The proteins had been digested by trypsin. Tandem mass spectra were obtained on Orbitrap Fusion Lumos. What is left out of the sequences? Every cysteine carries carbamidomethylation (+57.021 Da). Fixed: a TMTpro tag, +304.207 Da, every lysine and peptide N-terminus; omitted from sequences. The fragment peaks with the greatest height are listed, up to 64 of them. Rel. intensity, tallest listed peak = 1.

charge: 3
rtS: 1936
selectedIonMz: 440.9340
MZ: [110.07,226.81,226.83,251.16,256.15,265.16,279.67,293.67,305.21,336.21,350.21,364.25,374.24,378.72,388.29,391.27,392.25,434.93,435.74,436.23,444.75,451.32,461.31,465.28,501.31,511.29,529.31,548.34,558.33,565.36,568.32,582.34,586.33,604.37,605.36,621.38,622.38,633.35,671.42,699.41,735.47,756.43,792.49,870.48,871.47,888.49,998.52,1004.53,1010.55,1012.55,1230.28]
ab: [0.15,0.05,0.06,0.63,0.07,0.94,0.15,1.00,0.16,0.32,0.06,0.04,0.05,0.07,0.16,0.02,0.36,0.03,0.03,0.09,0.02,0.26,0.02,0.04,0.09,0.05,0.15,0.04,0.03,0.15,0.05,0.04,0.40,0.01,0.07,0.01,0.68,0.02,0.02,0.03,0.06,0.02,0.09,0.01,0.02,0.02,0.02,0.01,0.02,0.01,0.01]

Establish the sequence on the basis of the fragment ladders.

Precursor at m/z 440.9340 and 3+, hence neutral mass 1319.780 Da.

y ions in order from the C-terminus, measured from water plus a proton (19.018):
y1 451.32: +432.30 = K(+304.21)
y2 565.36: +114.04 = N
y3 622.38: +57.02 = G
y4 735.47: +113.09 = L/I
y5 792.49: +57.02 = G
The whole peptide (MH+) lies 528.30 above the last y ion, matching a gap, perhaps H + S, after taking off the terminal +304.21

The b ions, taken from the N-terminus, build up from a proton (1.007):
b1 392.25: +391.24 = S with the terminal +304.21
b2 529.31: +137.06 = H
b3 586.33: +57.02 = G
b4 699.41: +113.08 = L/I
b5 756.43: +57.02 = G
b6 870.48: +114.05 = N
Difference between MH+ less water and the last b ion: 432.30 = K(+304.21)

This spectrum was matched to SHGIGNK, which has a computed mass of 1319.781 Da. The steps do not tell L from I, so the letters chosen there are not shown by the ladders.

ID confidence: 99%
Interpreted peaks: 451.32 is y1, 565.36 is y2, 622.38 is y3, 735.47 is y4, 792.49 is y5, 465.28 is y6++, 392.25 is b1, 529.31 is b2, 265.16 is b2++, 586.33 is b3, 293.67 is b3++, 699.41 is b4, 350.21 is b4++, 756.43 is b5, 378.72 is b5++, 870.48 is b6, 435.74 is b6++, 548.34 is y2-NH3, 604.37 is y3-H2O, 605.36 is y3-NH3, 511.29 is b2-H2O, 256.15 is b2-H2O++, 568.32 is b3-H2O, 364.25 is a1, 501.31 is a2, 558.33 is a3, 671.42 is a4, 434.93 is precursor-H2O+++, 110.07 is immonium H, 305.21 is cleaved tag